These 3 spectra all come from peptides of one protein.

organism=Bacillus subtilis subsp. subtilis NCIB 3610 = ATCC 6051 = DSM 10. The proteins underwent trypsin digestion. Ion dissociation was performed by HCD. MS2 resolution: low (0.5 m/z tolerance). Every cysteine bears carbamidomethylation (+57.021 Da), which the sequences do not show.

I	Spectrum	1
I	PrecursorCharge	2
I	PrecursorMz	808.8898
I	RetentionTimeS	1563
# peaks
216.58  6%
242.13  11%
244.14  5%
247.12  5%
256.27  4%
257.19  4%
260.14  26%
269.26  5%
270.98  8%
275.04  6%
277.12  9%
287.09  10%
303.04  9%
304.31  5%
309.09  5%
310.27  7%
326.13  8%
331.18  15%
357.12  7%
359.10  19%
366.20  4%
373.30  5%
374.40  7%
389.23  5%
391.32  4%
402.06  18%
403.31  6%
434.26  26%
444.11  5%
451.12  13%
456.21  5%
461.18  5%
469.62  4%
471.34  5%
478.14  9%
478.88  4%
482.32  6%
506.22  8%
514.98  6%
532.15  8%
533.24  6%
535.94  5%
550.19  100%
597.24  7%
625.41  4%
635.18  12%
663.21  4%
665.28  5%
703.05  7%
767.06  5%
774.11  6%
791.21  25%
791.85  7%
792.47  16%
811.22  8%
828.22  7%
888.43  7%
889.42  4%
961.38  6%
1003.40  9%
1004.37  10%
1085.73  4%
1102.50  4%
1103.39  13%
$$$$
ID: MGAAAIVDGQGNAADQK - firm, 99%
Peak labels: 242.13 -> b3-H2O, 260.14 -> b3, 275.04 -> y2, 303.04 -> a4, 331.18 -> b4, 402.06 -> b5, 444.11 -> y4-NH3, 461.18 -> y4, 532.15 -> y5, 888.43 -> y9, 889.42 -> y9 isotope, 1003.40 -> y10, 1102.50 -> y11

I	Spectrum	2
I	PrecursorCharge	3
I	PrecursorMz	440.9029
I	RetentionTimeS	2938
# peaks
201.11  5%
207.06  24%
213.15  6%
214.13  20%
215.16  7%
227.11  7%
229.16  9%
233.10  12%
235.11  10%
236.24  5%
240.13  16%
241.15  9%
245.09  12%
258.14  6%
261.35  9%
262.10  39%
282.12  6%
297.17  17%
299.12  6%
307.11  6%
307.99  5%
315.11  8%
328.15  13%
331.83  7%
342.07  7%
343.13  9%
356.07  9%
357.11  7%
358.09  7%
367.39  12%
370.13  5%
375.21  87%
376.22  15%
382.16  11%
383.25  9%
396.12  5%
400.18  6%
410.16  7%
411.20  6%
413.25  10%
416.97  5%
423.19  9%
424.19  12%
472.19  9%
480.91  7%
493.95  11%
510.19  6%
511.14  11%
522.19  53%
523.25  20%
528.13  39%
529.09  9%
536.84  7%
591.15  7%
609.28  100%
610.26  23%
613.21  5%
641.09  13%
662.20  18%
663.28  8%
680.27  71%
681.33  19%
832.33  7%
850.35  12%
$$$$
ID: NVEQGLASFLSR - firm, 99%
Peak labels: 214.13 -> b2, 262.10 -> y2, 315.11 -> a3, 343.13 -> b3, 358.09 -> y3-NH3, 375.21 -> y3, 376.22 -> y3 isotope, 400.18 -> b8++, 510.19 -> b5-H2O, 511.14 -> b5-NH3, 522.19 -> y4, 523.25 -> y4 isotope, 528.13 -> b5, 529.09 -> b5 isotope, 591.15 -> y5-H2O, 609.28 -> y5, 610.26 -> y5 isotope, 641.09 -> b6, 680.27 -> y6, 681.33 -> y6 isotope, 832.33 -> y8-H2O, 850.35 -> y8

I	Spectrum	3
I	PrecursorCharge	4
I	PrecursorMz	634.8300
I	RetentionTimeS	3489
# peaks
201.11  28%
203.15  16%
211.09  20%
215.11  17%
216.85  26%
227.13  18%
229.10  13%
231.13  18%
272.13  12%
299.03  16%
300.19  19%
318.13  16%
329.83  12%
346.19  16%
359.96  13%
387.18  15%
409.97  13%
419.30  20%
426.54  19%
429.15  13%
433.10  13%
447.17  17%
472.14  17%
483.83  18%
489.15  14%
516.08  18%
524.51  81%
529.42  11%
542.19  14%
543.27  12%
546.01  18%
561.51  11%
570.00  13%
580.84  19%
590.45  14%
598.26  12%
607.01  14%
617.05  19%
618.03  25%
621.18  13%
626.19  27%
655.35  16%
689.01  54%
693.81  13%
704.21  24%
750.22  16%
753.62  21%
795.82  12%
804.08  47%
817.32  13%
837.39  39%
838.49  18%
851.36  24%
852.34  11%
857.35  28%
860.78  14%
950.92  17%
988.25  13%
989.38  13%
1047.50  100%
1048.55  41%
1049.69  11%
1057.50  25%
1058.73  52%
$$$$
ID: SAIDMADLITESEIPVTAYVNKR - firm, 99%
Peak labels: 272.13 -> b3, 387.18 -> b4, 524.51 -> y9++, 580.84 -> b11++ or y10++, 689.01 -> y12++ or b13++, 704.21 -> b7, 750.22 -> y6, 753.62 -> y13++, 804.08 -> y14++, 817.32 -> b8, 851.36 -> y7, 852.34 -> y7 isotope, 860.78 -> y15++, 1047.50 -> y9, 1048.55 -> y9 isotope

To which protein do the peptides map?
Membrane protein NfeD1b (nfeD1, P54465).

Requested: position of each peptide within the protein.
NVEQGLASFLSR (41-52), SAIDMADLITESEIPVTAYVNKR (78-100), MGAAAIVDGQGNAADQK (123-139).

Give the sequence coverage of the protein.
A total of 52 of 437 residues (12%).